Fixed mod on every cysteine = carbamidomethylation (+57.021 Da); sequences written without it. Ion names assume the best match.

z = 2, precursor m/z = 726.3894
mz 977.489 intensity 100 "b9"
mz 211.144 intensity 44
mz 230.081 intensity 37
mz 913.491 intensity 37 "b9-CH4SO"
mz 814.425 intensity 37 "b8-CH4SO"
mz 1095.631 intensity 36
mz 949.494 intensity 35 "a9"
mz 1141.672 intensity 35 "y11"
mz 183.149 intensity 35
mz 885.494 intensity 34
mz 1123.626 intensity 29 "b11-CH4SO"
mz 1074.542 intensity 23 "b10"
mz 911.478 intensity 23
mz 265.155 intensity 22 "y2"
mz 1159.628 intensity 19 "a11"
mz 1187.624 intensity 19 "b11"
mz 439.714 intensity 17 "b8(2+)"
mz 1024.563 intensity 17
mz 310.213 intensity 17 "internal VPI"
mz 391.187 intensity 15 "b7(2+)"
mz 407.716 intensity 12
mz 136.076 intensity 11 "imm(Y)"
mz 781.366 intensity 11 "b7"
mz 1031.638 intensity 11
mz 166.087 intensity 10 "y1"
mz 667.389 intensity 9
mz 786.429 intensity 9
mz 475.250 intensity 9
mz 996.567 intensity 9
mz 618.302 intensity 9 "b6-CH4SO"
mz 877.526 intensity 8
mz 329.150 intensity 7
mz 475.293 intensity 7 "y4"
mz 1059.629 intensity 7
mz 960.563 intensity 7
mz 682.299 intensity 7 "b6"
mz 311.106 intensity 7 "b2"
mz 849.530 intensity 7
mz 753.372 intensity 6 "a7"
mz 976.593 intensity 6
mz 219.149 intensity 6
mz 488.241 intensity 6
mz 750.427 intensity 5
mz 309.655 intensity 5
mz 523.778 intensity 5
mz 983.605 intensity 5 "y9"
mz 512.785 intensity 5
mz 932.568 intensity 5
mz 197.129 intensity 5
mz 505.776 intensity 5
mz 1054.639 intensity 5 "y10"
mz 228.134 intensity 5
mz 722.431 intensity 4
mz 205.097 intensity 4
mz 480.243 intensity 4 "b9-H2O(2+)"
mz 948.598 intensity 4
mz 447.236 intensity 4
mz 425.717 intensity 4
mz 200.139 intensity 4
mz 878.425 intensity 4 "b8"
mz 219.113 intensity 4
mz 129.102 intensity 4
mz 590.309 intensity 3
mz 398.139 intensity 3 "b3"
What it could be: {"YM[Oxidation]SAGRVPVPIVF": "99%"}
Modified residues: oxidation on M2 | Elemental formula: C68H106N16O17S | Monoisotopic mass: 1450.7643 Da | Share of listed intensity explained: 54% | Bond coverage: 10 of 12 | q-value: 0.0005 | Protein: Pyruvate dehydrogenase E1 component subunit beta, mitochondrial (pdhb-1, O44451) | Location: 124-136 | Protein's organism: Caenorhabditis elegans | Neutral mass: 1450.764 Da | Order not fixed by the main ion series: Y1-M2, G5-R6

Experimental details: Sample species: Caenorhabditis elegans. Sample conditions: strain: syp-4::ha(ie29); gfp::cosa-1(meIs8); genotype: HA-tagged SYP-4, GFP-tagged COSA-1; material: meiotic nuclei from germline; time: young adult (48 hours after L1); medium: peptone-enriched nematode growth medium with E. coli OP50; treatment: bait: anti-HA antibody (SYP-4::HA); extract: anti-HA immunoprecipitation, in-gel digestion. The proteins had been digested by chymotrypsin.